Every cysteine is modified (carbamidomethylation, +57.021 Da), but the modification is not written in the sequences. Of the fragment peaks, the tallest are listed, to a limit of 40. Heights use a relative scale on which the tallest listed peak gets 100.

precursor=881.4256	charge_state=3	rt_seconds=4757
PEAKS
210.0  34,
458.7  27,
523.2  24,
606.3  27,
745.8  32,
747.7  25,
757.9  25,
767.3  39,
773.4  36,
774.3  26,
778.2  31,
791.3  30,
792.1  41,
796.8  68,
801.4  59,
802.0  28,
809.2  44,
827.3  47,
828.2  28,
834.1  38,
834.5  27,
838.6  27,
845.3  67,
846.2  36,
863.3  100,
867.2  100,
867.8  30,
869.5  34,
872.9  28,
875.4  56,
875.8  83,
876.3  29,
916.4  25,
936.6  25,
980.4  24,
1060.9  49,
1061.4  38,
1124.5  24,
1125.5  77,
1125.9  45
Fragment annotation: none made
Peptide call: no confident match
Observed mass: 2641.255 Da

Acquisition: The sample was obtained from Homo sapiens. The proteins had been digested by trypsin. Spectra were recorded on Orbitrap Fusion Lumos using HCD fragmentation. The fragment scans are low resolution (about ±0.5 m/z).